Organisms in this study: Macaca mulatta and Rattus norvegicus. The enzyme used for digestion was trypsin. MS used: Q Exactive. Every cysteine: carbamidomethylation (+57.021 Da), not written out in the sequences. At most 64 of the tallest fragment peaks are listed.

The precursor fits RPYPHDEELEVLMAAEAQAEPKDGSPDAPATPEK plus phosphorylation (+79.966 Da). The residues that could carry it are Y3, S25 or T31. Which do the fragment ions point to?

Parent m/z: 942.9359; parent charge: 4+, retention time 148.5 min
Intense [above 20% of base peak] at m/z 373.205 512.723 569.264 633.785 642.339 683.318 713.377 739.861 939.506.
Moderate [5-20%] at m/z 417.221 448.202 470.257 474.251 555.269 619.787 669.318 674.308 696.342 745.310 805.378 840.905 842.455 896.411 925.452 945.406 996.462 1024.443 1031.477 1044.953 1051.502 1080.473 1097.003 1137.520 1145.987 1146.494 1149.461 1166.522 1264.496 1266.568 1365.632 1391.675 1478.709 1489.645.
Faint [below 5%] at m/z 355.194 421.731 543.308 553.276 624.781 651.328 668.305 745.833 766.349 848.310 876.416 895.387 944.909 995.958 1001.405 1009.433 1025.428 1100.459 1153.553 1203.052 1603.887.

When tested against y6 at 642.339, y7 at 713.377 and y9 at 925.452, the placement at S25 holds and the placement at T31 does not. The assignment to S25 agrees with b10++ at 633.785, b11++ at 683.318 and b12++ at 739.861, while the assignment to Y3 does not. It sits on S25: RPYPHDEELEVLMAAEAQAEPKDGS(ph)PDAPATPEK.

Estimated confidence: 0.99
Assignments:
355.194: y3-H2O
373.205: y3
417.221: b3
448.202: b7++
474.251: y4
512.723: b8++
569.264: b9++
624.781: b10-H2O++
633.785: b10++
642.339: y6
651.328: b5
674.308: b11-H2O++
683.318: b11++
696.342: y14-H3PO4++
713.377: y7
739.861: b12++
766.349: b6
805.378: b13++
840.905: b14++
876.416: b15++
925.452: y9
944.909: y18++
945.406: y18++ 13C
995.958: y20-H3PO4++
996.462: y20-H3PO4++ 13C
1009.433: y19++
1024.443: b8
1031.477: b18-H2O++
1044.953: y20++
1051.502: y11-H3PO4
1080.473: y21++
1097.003: y22-H3PO4++
1137.520: b9
1145.987: y22++
1146.494: y22++ 13C
1149.461: y11
1166.522: y12-H3PO4
1264.496: y12
1266.568: b10
1365.632: b11
1391.675: y14-H3PO4
1478.709: b12
1489.645: y14